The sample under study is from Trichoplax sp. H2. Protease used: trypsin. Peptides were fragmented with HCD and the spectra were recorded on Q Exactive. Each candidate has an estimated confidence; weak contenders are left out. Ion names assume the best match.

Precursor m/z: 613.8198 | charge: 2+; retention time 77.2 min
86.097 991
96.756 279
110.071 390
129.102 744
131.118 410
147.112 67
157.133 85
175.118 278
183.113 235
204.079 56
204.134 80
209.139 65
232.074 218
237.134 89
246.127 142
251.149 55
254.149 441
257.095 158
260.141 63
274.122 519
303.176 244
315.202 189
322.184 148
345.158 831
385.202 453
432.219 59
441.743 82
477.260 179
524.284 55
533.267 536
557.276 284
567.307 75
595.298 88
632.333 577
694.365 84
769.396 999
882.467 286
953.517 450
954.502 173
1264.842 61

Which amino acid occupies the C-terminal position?
Arginine [R].

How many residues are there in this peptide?
11 residues.

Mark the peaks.
- 175.118: y1
- 303.176: y3
- 432.219: y4
- 533.267: y5
- 632.333: y6
- 769.396: y7
- 385.202: y7^2+
- 882.467: y8
- 441.743: y8^2+
- 953.517: y9
- 477.260: y9^2+
- 557.276: y10^2+
- 274.122: b2
- 345.158: b3
- 595.298: b5
- 694.365: b6
- 246.127: a2
- 567.307: a5
- 204.079: internal C[Carbamidomethyl]A-28
- 209.139: internal HV-28
- 232.074: internal C[Carbamidomethyl]A
- 237.134: internal HV
- 251.149: internal LH
- 86.097: imm(L/I)
- 110.071: imm(H)

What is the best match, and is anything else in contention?
IC[Carbamidomethyl]ALHVTEGAR - high

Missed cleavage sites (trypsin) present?
There are none.

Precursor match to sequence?
Theoretical m/z 613.8191; mass error +1.1 ppm.